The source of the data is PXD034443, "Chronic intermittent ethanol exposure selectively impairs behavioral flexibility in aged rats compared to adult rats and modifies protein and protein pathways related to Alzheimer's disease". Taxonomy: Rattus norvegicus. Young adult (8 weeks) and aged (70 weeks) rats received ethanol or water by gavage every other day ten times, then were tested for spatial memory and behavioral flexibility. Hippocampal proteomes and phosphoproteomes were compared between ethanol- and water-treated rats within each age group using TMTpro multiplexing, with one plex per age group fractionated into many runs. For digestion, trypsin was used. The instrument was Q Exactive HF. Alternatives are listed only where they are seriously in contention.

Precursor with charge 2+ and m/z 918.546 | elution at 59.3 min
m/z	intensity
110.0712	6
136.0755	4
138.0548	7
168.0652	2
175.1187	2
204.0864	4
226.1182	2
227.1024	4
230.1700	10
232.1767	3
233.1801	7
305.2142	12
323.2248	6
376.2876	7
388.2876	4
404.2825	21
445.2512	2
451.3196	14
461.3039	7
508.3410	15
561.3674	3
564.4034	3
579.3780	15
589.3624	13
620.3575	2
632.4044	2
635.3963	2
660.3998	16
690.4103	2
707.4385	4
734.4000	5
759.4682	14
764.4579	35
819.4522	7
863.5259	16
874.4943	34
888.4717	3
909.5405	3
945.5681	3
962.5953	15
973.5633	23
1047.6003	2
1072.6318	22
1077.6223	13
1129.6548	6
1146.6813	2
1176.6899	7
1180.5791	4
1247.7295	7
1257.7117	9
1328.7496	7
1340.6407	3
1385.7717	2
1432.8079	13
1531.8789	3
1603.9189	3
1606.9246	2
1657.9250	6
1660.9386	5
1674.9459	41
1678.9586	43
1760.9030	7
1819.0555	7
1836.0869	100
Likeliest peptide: (tmtpro)-VGQAVDVVGQAGK(tmtpro) (0.99)
Modifications: a TMTpro tag on the N-terminus and a TMTpro tag on K13 | Chemical formula: C68[13C]14H140N18[15N]4O24 | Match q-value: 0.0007 | Source protein: 26S proteasome non-ATPase regulatory subunit 2 (Psmd2, Q4FZT9) | Species: Rattus norvegicus | Measured neutral mass: 1835.077 Da
Peak labels:
1836.0869	precursor
764.4579	y(5)
874.4943	b(6)
973.5633	b(7)
1072.6318	b(8)
404.2825	b(1)
660.3998	b(4)
863.5259	y(6)
962.5953	y(7)
508.3410	y(2)
579.3780	y(3)
759.4682	b(5)
451.3196	y(1)
1077.6223	y(8)
589.3624	b(3)
1432.8079	y(12)
305.2142	whole tag
1257.7117	b(10)
1328.7496	b(11)
1176.6899	y(9)
461.3039	b(2)
376.2876	a(1)
1247.7295	y(10)
1129.6548	b(9)
707.4385	y(4)
909.5405	precursor-18^2
945.5681	y(7)-17
561.3674	a(3)
1385.7717	b(12)
632.4044	a(4)
690.4103	y(4)-17